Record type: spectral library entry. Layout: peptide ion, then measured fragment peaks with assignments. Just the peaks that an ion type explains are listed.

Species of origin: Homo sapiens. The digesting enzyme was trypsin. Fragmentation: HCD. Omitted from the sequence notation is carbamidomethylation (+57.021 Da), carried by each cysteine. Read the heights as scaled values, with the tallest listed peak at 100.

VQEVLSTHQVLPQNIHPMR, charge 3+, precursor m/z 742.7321
992.508 <100> y8;
228.134 <47> b2;
403.211 <40> y3;
357.176 <31> b3;
1000.026 <26> y17^2+;
496.757 <26> y8^2+;
1105.599 <25> y9;
540.270 <22> y4;
767.397 <20> y6;
110.071 <19> Imm-H;
211.107 <18> b2-NH3;
666.357 <16> b12^2+;
1204.647 <16> y10;
175.118 <15> y1;
894.459 <14> b8;
735.396 <13> y12^2+;
886.474 <12> y15^2+ 13C;
1332.716 <11> y11;
935.503 <11> y16^2+;
340.154 <11> b3-NH3;
885.970 <10> y15^2+;
456.247 <10> b4;
1121.582 <9> b10;
829.434 <9> y14^2+;
991.510 <9> y17-NH3^2+;
226.118 <8> int PQ;
511.763 <8> b9^2+;
1055.538 <8> y18-NH3^2+;
1234.661 <8> b11;
1022.510 <7> b9;
258.107 <7> int QE;
653.351 <7> y5;
104.053 <7> Imm-M
Chance of being right: 99%